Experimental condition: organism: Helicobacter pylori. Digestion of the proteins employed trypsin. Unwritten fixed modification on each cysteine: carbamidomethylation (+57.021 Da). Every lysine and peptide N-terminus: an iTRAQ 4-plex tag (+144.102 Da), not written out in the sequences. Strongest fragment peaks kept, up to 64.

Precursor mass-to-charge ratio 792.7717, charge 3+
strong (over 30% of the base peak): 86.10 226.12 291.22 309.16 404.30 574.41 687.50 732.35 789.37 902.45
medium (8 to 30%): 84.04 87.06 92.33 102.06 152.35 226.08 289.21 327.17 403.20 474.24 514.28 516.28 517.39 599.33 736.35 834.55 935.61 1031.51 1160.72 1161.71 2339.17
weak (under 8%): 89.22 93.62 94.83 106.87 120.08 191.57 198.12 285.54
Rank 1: EEITDGLENAPQTFIGLLK 99%
Mods: only the fixed ones | Formula: C101[13C]6H174N24[15N]2O34 | Calculated monoisotopic mass: 2375.2828 Da | Error: +4.4 ppm | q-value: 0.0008
Fragment ions: Imm-E-H2O at 84.04 | Imm-L/I at 86.10 | Imm-N at 87.06 | Imm-E at 102.06 | Imm-F at 120.08 | int PQ at 226.12 | y1+ at 291.22 | int PQT-H2O at 309.16 | int PQT at 327.17 | b2+ at 403.20 | y2+ at 404.30 | int PQTF at 474.24 | b3+ at 516.28 | y3+ at 517.39 | y4+ at 574.41 | y5+ at 687.50 | b5+ at 732.35 | b6+ at 789.37 | y6+ at 834.55 | b7+ at 902.45 | y7+ at 935.61 | b8+ at 1031.51 | y9+ at 1160.72